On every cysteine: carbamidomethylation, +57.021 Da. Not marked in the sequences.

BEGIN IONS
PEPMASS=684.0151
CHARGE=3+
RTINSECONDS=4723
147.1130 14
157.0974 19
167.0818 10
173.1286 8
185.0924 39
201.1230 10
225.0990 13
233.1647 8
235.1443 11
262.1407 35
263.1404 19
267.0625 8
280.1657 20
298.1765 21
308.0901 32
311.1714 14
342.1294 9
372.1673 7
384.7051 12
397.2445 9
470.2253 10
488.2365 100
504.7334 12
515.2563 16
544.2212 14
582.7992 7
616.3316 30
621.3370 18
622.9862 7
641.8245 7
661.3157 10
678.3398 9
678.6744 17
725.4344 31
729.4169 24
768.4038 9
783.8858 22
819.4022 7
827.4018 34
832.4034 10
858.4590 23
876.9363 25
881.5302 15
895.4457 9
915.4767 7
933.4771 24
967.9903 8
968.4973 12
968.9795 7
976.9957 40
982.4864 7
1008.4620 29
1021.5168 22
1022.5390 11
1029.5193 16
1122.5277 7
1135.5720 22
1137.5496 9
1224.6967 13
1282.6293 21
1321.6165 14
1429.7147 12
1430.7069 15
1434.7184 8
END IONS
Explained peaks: 147.11 is y1; 157.10 is a2; 167.08 is b2-H2O; 173.13 is internal SI-CO; 185.09 is b2; 201.12 is internal SI; 225.10 is internal SH; 262.14 is y2; 280.17 is b3-H2O; 298.18 is b3; 311.17 is b6^2+; 342.13 is internal PED; 372.17 is internal SHF; 384.71 is b7^2+; 397.24 is b4; 470.23 is y4-H2O; 488.24 is y4; 616.33 is y5; 621.34 is b6; 641.82 is y10^2+; 661.32 is b11^2+; 678.34 is precursor-NH3^3+; 678.67 is precursor-NH3^3+ M+1; 729.42 is y6; 768.40 is b7; 783.89 is y12^2+; 827.40 is y13^2+; 858.46 is y7; 876.94 is y14^2+; 915.48 is b8; 933.48 is y15^2+; 967.99 is y16-H2O^2+; 968.50 is y16-H2O^2+ M+1; 977.00 is y16^2+; 1021.52 is y8; 1029.52 is b9; 1135.57 is y9; 1282.63 is y10; 1321.62 is b11; 1429.71 is y11; 1430.71 is y11 M+1; 1434.72 is b12
Assignment: PSIVSHFFNYEIKPEDK
Chance of being right: 99%
PTMs: none; Elemental formula: C96H140N22O28; Monoisotopic mass: 2049.0207 Da; Explained intensity: 73%; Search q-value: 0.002; Stretches of unproven order: P14-E15

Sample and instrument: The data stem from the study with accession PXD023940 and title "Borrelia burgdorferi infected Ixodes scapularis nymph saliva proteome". Digestion enzyme: trypsin. The instrument used was Q Exactive.